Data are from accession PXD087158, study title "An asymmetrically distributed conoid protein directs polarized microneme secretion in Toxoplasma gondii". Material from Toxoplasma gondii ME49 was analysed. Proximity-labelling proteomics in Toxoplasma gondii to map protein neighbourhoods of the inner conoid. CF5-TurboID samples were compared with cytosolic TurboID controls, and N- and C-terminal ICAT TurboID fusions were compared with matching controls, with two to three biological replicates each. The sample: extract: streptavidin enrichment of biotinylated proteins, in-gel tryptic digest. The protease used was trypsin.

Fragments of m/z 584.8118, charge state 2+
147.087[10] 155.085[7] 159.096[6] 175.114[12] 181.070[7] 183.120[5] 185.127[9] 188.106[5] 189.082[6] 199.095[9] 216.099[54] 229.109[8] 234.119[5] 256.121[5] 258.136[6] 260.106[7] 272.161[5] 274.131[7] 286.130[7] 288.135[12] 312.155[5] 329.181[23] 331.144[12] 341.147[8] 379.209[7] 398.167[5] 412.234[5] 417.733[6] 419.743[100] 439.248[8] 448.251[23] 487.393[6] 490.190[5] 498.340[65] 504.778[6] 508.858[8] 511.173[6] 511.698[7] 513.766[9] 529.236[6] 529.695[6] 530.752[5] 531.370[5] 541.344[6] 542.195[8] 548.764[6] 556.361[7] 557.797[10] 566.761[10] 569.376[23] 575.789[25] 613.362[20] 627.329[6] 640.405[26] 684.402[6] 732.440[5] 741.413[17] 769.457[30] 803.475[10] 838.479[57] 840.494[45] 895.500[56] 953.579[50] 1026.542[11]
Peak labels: y4 at 498.340; y5 at 613.362; y6 at 684.402; y7 at 741.413; y8 at 838.479; y8^2+ at 419.743; y9 at 895.500; y9^2+ at 448.251; y10 at 1026.542; y10^2+ at 513.766; b4 at 331.144; y9-18^2+ at 439.248; AMG internal at 260.106; PGAD internal at 341.147
Proposed peptides:
  AAMGPGADPLLR (prob. 99%)
Modifications: none; Chemical formula: C50H85N15O15S; Calculated mass: 1167.6070 Da; Explained intensity: 42%; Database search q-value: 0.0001; Taxon: Toxoplasma gondii
Apparently also in the isolation window: SQLAEAPLLAR, charge 2, m/z 584.84; its peaks: b2 at 216.099; b3 at 329.181; y5 at 569.376; y7 at 769.457; y8 at 840.494; y9 at 953.579